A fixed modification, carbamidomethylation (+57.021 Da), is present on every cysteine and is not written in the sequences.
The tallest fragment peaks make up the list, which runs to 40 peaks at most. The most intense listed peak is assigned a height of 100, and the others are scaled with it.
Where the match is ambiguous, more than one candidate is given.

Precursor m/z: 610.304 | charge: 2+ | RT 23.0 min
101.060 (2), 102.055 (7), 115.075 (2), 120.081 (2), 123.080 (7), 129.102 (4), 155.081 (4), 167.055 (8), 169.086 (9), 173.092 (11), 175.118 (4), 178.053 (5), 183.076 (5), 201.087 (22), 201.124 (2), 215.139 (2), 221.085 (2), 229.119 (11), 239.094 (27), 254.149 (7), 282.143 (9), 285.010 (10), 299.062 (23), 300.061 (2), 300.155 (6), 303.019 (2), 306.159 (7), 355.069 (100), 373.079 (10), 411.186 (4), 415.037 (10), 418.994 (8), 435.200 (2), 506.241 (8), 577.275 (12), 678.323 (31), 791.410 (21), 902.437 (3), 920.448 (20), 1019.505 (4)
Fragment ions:
| m/z | ion |
|---|---|
| 102.055 | a1 |
| 173.092 | a2 |
| 175.118 | y1 |
| 183.076 | b2-18 |
| 201.087 | b2 |
| 201.124 | int VE-28 |
| 215.139 | int LT |
| 229.119 | int VE |
| 282.143 | b3-18 |
| 300.155 | b3 |
| 306.159 | y2 |
| 411.186 | b4-18 |
| 435.200 | y3 |
| 506.241 | y4 |
| 577.275 | y5 |
| 678.323 | y6 |
| 791.410 | y7 |
| 902.437 | y8-18 |
| 920.448 | y8 |
Putative peptide: EAVELTAAEMR
Conf.: 99%
Modified residues: none
Theoretical neutral mass: 1218.5914 Da
Matched intensity: 43%
Cleavages seen: 9 of 10
From protein: A-kinase anchor protein 4 (AKAP4, Q5JQC9)
Organism: Homo sapiens

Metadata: The sample material stems from Homo sapiens. Experimental condition: material: ejaculated spermatozoa. These are HCD spectra.